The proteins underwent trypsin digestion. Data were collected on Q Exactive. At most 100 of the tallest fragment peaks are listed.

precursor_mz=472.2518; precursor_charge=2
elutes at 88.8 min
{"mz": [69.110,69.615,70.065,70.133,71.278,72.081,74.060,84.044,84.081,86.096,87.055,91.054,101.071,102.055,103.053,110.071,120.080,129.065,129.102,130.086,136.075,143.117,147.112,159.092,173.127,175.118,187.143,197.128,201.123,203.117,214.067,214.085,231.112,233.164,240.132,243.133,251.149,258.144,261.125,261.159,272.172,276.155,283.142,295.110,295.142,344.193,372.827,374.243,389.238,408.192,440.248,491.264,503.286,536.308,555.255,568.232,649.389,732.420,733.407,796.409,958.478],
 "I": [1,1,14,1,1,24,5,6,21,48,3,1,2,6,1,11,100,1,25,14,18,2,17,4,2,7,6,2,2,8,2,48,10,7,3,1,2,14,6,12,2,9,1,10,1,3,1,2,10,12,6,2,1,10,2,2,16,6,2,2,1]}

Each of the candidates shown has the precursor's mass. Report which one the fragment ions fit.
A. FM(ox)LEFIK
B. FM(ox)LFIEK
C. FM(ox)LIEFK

The answer is B. Match counts for b and y ions: 5 for A, 7 for B and 5 for C.

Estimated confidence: 99%
Marked peaks:
120.08	imm. F
86.10	imm. L/I
129.10	y1-H2O
84.08	imm. K-NH3
147.11	y1
649.39	y5
258.14	y2-H2O
130.09	y1-NH3
261.16	int(LF)
408.19	b3
389.24	y3
295.11	b2
231.11	b2-CH4SO
536.31	y4
276.16	y2
233.16	int(LF-CO)
102.06	imm. E
261.13	int(M(ox)L)
440.25	precursor-CH4SO(2+)
84.04	imm. E-H2O
344.19	b3-CH4SO
374.24	int(LFI)
491.26	b4-CH4SO
503.29	int(LFIE)
243.13	int(IE)